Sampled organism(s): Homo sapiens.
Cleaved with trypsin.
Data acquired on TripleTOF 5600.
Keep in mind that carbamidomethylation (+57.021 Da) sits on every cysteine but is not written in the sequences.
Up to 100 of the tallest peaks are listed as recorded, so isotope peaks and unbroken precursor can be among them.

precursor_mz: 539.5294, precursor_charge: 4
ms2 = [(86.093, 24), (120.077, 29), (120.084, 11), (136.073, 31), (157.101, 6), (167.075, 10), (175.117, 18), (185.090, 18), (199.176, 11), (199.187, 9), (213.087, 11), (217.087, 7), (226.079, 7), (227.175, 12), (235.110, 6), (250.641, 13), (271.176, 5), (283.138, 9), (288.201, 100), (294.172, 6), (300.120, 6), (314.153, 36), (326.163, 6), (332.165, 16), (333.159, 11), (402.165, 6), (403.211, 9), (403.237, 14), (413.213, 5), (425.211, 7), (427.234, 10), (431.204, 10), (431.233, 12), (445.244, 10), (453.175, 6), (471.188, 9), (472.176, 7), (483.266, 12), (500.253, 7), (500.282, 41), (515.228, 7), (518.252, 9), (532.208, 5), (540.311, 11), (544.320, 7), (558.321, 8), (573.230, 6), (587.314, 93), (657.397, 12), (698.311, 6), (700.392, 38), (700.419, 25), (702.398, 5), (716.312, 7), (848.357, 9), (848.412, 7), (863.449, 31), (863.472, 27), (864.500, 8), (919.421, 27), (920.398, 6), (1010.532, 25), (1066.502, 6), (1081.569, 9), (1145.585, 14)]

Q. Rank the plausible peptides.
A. LLPSFVSSENAFYLSPDIR - 0.99

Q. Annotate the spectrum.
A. y1 (175.117), y2 (288.201), y3 (403.237), y4 (500.282), y4^2+ (250.641), y5 (587.314), y6 (700.392), y7 (863.472), y8 (1010.532), y9 (1081.569), b2 (227.175), b5 (558.321), b6 (657.397), b11 (1145.585), y2-17 (271.176), a2 (199.176), int PS (185.090), int PD (213.087), int SF (235.110), int SPD (300.120), int LPSF (445.244), Y immonium (136.073)

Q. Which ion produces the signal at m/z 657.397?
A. The signal at m/z 657.397 corresponds to b6, namely the first 6 residues (LLPSFV), charge 1+.

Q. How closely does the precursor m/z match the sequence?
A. Calc. m/z 539.5322, error -5.2 ppm.

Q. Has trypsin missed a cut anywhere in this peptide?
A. None present.